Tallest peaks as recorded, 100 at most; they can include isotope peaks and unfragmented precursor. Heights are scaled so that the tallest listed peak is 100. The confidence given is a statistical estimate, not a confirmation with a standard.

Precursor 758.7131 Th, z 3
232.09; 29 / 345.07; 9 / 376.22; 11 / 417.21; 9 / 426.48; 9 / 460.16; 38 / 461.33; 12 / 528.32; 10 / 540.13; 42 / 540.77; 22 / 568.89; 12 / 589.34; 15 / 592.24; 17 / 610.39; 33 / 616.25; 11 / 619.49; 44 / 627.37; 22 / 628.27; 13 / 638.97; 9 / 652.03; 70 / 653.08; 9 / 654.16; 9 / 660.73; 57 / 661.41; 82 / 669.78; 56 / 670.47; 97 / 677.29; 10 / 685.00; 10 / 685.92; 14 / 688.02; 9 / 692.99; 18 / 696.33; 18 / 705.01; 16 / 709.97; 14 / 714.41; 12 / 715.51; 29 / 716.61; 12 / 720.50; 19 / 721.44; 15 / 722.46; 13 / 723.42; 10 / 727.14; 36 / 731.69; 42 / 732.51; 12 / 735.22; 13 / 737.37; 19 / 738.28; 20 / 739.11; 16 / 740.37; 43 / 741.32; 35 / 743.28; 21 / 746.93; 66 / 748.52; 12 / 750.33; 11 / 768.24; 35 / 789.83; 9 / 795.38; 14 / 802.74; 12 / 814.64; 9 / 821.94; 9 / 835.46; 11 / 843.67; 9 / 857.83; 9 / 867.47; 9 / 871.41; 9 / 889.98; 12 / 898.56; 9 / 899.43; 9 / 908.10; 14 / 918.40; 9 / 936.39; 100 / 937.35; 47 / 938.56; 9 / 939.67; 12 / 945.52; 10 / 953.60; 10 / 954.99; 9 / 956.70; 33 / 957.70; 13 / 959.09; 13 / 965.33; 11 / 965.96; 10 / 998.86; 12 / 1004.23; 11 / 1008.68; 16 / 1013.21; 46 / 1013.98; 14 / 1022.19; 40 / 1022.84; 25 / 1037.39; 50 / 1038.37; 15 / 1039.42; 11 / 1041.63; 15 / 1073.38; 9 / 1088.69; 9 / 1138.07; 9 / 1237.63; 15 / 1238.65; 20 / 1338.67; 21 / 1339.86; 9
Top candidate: [+229.1629]-NALVSHLDGTTPVC[+47.9847]EDIGR (fairly confident, 90%)
Modified residues: a TMT 6/10/11-plex tag on the N-terminus and trioxidation on C14; Chemical formula: C91[13C]4H157N26[15N]O35S; Intensity explained: 36%; Protein: Cytochrome b-c1 complex subunit 1, mitochondrial (Uqcrc1, Q9CZ13); Residues: 397-415; Observed mass: 2273.117 Da
Assigned peaks:
m/z 232.09: y2
m/z 345.07: y3
m/z 460.16: y4
m/z 589.34: y5
m/z 740.37: y6
m/z 936.39: y8
m/z 1037.39: y9
m/z 528.32: b3
m/z 627.37: b4
m/z 714.41: b5
m/z 540.13: b8²⁺
m/z 568.89: b9²⁺
m/z 1237.63: b10
m/z 619.49: b10²⁺
m/z 1338.67: b11
m/z 669.78: b11²⁺
m/z 768.24: b13²⁺
m/z 843.67: b14²⁺
m/z 908.10: b15²⁺
m/z 965.33: b16²⁺
m/z 1022.19: b17²⁺
m/z 918.40: y8-H2O
m/z 1041.63: b18-H2O²⁺
m/z 610.39: b4-NH3 or b10-H2O²⁺
m/z 461.33: y4 iso1
m/z 937.35: y8 iso1
m/z 1038.37: y9 iso1
m/z 1339.86: b11 iso1

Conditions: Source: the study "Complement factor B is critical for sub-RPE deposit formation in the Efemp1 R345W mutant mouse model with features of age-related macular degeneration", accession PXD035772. Species: Mus musculus. Protease used: trypsin. Data were collected with CID fragmentation on Orbitrap Fusion Lumos. Fragment tolerance: 0.5 m/z.